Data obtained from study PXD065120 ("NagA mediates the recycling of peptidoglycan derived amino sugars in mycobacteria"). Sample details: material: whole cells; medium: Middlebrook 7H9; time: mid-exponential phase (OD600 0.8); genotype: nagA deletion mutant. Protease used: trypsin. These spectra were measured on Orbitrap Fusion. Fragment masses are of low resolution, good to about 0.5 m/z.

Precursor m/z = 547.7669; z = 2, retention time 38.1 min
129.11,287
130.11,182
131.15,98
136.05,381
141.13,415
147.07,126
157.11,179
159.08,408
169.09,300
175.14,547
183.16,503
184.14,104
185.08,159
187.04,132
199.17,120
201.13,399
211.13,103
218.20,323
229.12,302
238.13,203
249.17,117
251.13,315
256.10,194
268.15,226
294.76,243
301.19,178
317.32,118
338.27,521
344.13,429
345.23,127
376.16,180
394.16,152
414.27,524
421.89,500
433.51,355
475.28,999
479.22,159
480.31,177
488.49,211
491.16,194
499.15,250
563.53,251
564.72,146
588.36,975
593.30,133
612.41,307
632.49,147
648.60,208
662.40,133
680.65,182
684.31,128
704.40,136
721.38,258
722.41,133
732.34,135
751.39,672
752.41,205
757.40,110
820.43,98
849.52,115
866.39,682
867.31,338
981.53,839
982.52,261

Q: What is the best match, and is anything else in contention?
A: LDDYLHYR, 99%

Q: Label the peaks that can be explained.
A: 475.28 y3, 588.36 y4, 981.53 y7, 866.39 y6, 751.39 y5, 175.14 y1, 338.27 y2, 344.13 b3, 201.13 a2, 136.05 immonium Y, 867.31 y6 isotope, 229.12 b2, 982.52 y7 isotope, 294.76 y4 2+, 752.41 y5 isotope, 157.11 y1-H2O, 479.22 a4, 757.40 b6, 211.13 b2-H2O

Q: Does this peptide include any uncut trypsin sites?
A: None.

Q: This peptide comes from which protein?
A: Oligoribonuclease (orn, A0R1E6), residues 128 to 135.

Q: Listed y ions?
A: y1, y2, y3, y4, y5, y6 and y7.